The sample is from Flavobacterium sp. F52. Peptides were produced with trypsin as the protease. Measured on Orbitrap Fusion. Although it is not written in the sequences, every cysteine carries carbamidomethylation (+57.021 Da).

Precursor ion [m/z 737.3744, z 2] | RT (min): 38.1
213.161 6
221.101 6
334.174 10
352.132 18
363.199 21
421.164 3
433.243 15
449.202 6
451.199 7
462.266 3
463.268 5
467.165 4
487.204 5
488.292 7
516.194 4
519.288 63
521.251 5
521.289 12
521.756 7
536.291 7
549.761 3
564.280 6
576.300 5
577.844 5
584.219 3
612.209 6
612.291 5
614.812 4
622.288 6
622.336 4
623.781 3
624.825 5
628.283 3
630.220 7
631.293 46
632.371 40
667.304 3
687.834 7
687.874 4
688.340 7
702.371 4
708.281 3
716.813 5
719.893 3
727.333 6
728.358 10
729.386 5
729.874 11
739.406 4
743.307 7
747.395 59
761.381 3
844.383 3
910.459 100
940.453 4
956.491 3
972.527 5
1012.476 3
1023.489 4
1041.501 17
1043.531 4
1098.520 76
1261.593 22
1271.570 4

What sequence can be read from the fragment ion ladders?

The neutral mass calculated from the precursor m/z 737.3744 and charge 2+ is 1472.734 Da.

Starting from water plus a proton (19.018), the y series reads from the C-terminus:
y? 363.199: +344.181 = a gap (residues unknown)
y? 462.266: +99.067 = V
y? 519.288: +57.022 = G
y? 632.371: +113.083 = L/I
y? 747.395: +115.024 = D
y? 910.459: +163.064 = Y
y? 1041.501: +131.042 = M
y? 1098.520: +57.019 = G
y? 1261.593: +163.073 = Y
Last y ion to whole peptide (MH+): 212.15 = a gap, perhaps L/I + V

b series, N-terminal residue first, counted from a proton (1.007):
b2 213.161: +212.154 = a gap, perhaps L/I + V
b4 433.243: +220.082 = a gap, perhaps G + Y
b5 564.280: +131.037 = M
b? 1012.476: +448.196 = a gap (residues unknown)

Reading, N- to C-terminus: [212.154]YGMYDLGV[344.181] (unresolved stretches are given as masses). Read L as L or I.

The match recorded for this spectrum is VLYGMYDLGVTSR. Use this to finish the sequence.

VL weighs 212.152, for the gap of 212.154.
TSR weighs 344.181, for the gap of 344.181.
Whole peptide: calculated 1472.733 Da, measured 1472.734.

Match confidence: confident
Peak identities: 213.16 b2, 334.17 internal LYG, 352.13 internal YGM, 363.20 y3, 433.24 b4, 449.20 internal YDLG, 462.27 y4, 519.29 y5, 521.25 y9^2, 536.29 a5, 549.76 y10^2, 564.28 b5, 622.29 y11-H2O^2, 631.29 y11^2, 632.37 y6, 687.83 y12^2, 688.34 y12^2+i, 728.36 prec-H2O^2, 729.39 y7-H2O, 747.40 y7, 910.46 y8, 1012.48 b9, 1023.49 y9-H2O, 1041.50 y9, 1098.52 y10, 1261.59 y11